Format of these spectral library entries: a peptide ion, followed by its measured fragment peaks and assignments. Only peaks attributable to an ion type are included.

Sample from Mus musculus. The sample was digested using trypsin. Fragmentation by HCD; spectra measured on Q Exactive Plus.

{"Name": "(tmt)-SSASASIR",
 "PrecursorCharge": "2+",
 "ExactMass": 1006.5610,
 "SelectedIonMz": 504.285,
 "ms2": [[158.092, 213, "y1-NH3"], [175.118, 999, "y1"], [230.169, 672, "cleaved tag"], [271.175, 148, "y2-NH3"], [288.202, 42, "y2"], [317.201, 151, "b1"], [358.206, 45, "y3-NH3"], [404.231, 42, "b2"], [475.269, 139, "b3"], [495.280, 107, "parent-H2O++"], [544.292, 49, "b4-H2O"], [562.299, 274, "b4"], [633.338, 374, "b5"], [691.370, 164, "y7"], [702.358, 169, "b6-H2O"], [720.369, 588, "b6"]]}
Estimated confidence: 99%

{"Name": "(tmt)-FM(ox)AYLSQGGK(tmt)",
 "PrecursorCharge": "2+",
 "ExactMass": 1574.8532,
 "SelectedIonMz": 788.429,
 "ms2": [[136.075, 41, "immonium Y"], [230.169, 632, "cleaved tag"], [349.242, 411, "a1"], [376.274, 58, "y1"], [377.237, 174, "b1"], [433.296, 69, "y2"], [460.274, 98, "b2-CH4SO"], [490.316, 159, "y3"], [524.273, 53, "b2"], [531.311, 131, "b3-CH4SO"], [595.309, 49, "b3"], [601.347, 34, "y4-NH3"], [618.375, 77, "y4"], [694.373, 142, "b4-CH4SO"], [705.406, 199, "y5"], [756.431, 999, "parent-CH4SO++"], [758.372, 52, "b4"], [807.457, 79, "b5-CH4SO"], [818.490, 116, "y6"], [871.455, 37, "b5"], [981.553, 55, "y7"], [1052.589, 58, "y8"], [1135.627, 69, "y9-CH4SO"]]}
Estimated confidence: 99%

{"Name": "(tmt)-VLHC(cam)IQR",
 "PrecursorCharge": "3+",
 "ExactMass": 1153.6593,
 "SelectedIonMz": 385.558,
 "ms2": [[110.071, 999, "immonium H"], [112.087, 35, "immonium R-NH3"], [133.042, 160, "immonium C(cam)"], [158.092, 47, "y1-NH3"], [175.118, 260, "y1"], [230.169, 280, "cleaved tag"], [246.126, 158, "internal C(cam)I-CO"], [274.120, 36, "internal C(cam)I"], [286.149, 86, "y2-NH3"], [290.192, 78, "b3++"], [301.242, 201, "a1"], [303.176, 138, "y2"], [329.237, 586, "b1"], [357.177, 50, "y5++"], [370.207, 48, "b4++"], [414.325, 79, "a2"], [416.259, 165, "y3"], [442.320, 589, "b2"], [551.383, 37, "a3"], [559.264, 40, "y4-NH3"], [576.289, 362, "y4"], [579.379, 92, "b3"]]}
Estimated confidence: 99%